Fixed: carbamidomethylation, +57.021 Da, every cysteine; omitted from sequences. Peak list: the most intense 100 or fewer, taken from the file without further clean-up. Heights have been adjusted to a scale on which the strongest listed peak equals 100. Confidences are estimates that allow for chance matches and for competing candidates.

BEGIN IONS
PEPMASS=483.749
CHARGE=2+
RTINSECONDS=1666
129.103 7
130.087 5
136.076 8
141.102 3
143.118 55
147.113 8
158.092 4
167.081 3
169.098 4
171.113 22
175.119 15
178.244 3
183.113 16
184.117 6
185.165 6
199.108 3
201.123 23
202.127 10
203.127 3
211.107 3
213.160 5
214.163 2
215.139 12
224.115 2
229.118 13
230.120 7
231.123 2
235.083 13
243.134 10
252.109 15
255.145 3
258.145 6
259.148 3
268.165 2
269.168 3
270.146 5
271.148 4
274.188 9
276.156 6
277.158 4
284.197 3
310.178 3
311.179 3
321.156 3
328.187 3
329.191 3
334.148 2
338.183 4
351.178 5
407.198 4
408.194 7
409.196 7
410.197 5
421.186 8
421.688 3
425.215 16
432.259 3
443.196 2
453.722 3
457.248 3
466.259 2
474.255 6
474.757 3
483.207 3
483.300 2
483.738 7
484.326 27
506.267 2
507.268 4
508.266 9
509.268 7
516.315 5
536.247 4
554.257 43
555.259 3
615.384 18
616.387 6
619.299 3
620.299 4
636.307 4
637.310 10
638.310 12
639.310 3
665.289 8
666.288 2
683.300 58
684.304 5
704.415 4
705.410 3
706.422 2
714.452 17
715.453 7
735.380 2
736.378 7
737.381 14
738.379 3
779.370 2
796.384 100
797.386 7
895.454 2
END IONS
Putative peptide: AVLEESYR (confident)
Formula: C42H67N11O15 | Calculated mass: 965.4818 Da | Matched intensity: 46% | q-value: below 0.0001 | From protein: UbiE/COQ5 methyltransferase (Moth_1176, Q2RJ99) | Position in protein: 123-130 | Protein's organism: Moorella thermoacetica | Precursor neutral mass: 965.483 Da | Residues the ladder does not order: none
Assigned peaks:
136.076 imm Y
143.118 a2
158.092 y1-NH3
171.113 b2
175.119 y1
185.165 internal VL-CO
213.160 internal VL
215.139 internal LE-CO
243.134 internal LE
284.197 b3
321.156 y2-NH3
338.183 y2
425.215 y3
536.247 y4-H2O
554.257 y4
555.259 y4 isotope
665.289 y5-H2O
666.288 y5-H2O isotope
683.300 y5
684.304 y5 isotope
796.384 y6
797.386 y6 isotope
895.454 y7

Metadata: The biological source of the sample is Moorella thermoacetica ATCC 39073. Conditions of this sample: strain: ATCC 39073. Peptides were produced with trypsin as the protease. Fragmentation: HCD; instrument: Orbitrap Fusion Lumos.